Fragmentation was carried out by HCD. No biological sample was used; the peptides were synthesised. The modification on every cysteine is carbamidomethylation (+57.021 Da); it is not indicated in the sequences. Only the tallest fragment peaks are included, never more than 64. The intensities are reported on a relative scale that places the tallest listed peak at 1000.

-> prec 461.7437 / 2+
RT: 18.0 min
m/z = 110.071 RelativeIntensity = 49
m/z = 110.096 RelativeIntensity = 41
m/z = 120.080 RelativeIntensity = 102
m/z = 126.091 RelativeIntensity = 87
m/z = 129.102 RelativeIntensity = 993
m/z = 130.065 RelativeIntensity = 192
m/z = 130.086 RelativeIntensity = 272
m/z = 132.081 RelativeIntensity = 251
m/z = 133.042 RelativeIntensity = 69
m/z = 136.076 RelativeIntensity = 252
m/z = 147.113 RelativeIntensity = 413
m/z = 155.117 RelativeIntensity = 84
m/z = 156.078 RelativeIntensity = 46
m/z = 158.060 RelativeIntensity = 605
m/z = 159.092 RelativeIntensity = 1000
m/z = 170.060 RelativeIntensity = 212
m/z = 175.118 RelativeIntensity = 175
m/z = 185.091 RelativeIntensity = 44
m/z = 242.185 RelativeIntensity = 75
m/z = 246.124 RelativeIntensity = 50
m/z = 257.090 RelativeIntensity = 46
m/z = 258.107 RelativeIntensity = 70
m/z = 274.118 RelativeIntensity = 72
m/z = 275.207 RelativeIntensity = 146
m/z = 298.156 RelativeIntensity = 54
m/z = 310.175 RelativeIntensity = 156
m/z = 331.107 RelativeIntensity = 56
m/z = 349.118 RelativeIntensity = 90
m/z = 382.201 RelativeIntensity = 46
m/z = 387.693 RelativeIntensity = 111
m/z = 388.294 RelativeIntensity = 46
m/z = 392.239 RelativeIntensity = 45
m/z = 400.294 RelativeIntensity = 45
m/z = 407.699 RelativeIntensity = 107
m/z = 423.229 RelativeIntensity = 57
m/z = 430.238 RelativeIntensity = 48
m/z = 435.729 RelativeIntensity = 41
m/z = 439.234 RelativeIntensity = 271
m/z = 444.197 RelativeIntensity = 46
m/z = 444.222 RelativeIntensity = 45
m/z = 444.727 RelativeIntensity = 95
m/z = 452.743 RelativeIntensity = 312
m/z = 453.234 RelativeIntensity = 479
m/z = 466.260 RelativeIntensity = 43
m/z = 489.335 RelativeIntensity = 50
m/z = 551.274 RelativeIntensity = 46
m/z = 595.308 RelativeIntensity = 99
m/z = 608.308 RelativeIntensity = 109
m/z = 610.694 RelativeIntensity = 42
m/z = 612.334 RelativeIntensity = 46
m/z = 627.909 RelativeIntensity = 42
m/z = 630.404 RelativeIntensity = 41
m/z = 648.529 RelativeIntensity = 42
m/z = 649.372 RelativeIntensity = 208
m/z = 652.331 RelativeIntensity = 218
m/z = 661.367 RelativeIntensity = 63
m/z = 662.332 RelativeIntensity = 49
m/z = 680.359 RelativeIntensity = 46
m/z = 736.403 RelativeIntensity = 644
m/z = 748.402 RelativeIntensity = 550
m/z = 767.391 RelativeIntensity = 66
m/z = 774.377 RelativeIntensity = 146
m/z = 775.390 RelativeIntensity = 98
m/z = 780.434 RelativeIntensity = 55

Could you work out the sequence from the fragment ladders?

The 2+ precursor at m/z 461.7437 corresponds to a neutral mass of 921.473 Da.

The y series is read from the C-terminus and starts from water plus a proton (19.018):
y1 147.113: +128.095 = K
y2 275.207: +128.094 = K
y3 388.294: +113.087 = L/I
y4 489.335: +101.041 = T
y5 649.372: +160.037 = C(+57.02)
y6 736.403: +87.031 = S
Final y -> MH+: 186.08 = W

So the match is WSCTLKK, and its mass works out to 921.474 Da. These steps cannot tell L from I.

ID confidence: firm, 99%
Interpreted peaks:
- y1-H2O+, 129.102
- y1-NH3+, 130.086
- imm(C(cam)), 133.042
- y1+, 147.113
- imm(W), 159.092
- a2+, 246.124
- b2+, 274.118
- y2+, 275.207
- int. SCT-H2O, 331.107
- int. SCT, 349.118
- y3+, 388.294
- precursor-H2O++, 452.743
- precursor-NH3++, 453.234
- y4+, 489.335
- y5+, 649.372
- y6+, 736.403